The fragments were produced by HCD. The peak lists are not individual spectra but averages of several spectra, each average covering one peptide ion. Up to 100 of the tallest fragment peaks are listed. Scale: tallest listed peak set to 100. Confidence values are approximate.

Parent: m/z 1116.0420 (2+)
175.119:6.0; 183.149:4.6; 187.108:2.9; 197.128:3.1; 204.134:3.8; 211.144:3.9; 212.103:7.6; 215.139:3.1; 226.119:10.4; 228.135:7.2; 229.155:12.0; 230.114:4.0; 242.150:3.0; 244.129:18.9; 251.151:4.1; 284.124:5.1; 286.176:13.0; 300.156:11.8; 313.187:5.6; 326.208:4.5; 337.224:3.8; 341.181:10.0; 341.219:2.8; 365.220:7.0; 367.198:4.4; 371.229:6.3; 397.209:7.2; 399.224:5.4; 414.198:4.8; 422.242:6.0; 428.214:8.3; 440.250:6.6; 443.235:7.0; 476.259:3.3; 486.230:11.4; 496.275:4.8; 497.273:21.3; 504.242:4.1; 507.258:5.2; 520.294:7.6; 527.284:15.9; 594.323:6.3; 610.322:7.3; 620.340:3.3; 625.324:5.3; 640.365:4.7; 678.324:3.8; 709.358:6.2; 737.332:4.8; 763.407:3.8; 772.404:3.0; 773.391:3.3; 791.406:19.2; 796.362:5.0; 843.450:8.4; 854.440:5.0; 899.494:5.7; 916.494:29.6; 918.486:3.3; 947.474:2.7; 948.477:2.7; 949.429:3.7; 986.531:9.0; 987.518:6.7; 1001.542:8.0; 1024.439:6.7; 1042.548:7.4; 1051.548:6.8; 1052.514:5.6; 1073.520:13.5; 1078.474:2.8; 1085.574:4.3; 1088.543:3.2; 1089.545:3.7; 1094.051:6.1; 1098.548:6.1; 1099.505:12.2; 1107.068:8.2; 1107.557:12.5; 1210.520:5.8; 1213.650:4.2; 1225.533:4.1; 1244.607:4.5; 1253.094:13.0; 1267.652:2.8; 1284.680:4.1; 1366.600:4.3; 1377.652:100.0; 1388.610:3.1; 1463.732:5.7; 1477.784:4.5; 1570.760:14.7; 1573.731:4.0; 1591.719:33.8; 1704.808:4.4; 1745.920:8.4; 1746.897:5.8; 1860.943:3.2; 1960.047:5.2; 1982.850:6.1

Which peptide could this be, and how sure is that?
#1 IADVQLPQGVWHEDEFYGK (prob. 0.99)

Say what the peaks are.
204.134 (y2), 367.198 (y3), 1024.439 (y8), 1210.520 (y9), 1366.600 (y11), 1591.719 (y13), 796.362 (y13²⁺), 1704.808 (y14), 300.156 (b3), 399.224 (b4), 527.284 (b5), 640.365 (b6), 187.108 (y2-NH3), 1570.760 (b14-H2O), 371.229 (a4)

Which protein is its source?
Thiol:disulfide interchange protein DsbD (dsbD, P36655), residues 74 to 92.

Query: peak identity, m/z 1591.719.
That peak, m/z 1591.719, is y13: the last 13 residues (PQGVWHEDEFYGK), charge 1+.

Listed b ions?
b3, b4, b5 and b6.